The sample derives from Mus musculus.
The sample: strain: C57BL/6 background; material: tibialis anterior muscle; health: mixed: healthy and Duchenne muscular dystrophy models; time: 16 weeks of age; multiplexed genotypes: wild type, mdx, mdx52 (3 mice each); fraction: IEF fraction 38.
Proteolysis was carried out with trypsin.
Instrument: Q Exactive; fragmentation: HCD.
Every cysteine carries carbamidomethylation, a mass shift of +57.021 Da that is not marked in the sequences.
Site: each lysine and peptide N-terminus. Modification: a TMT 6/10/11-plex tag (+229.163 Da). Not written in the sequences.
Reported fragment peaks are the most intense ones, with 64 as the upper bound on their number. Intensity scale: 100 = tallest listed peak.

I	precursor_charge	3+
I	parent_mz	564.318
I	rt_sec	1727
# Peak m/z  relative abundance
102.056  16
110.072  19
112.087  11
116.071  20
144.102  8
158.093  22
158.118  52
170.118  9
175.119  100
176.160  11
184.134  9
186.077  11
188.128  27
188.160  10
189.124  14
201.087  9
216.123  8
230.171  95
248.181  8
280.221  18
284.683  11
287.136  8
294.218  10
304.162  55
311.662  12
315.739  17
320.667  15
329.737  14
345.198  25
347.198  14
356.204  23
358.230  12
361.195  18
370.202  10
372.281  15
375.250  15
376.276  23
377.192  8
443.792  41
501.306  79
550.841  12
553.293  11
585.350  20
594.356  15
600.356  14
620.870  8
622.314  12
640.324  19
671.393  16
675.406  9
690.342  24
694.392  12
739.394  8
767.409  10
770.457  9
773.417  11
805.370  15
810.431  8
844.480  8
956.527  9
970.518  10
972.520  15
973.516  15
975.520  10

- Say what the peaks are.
  y1 175.119
intact tag 230.171
b5^2+ 501.306
y2 304.162
b4^2+ 443.792
y6 690.342
y1-NH3 158.093
b7-H2O^2+ 585.350
E immonium 102.056
y7 805.370
b7^2+ 594.356
b2^2+ 329.737
b6^2+ 550.841
b9^2+ 694.392
R-NH3 immonium 112.087
b1^2+ 294.218
b8-H2O^2+ 620.870
y2-NH3 287.136

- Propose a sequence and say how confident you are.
  KALDDVSAEER - 0.99

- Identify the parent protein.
  Obscurin (Obscn, A2AAJ9), residues 3083 to 3093.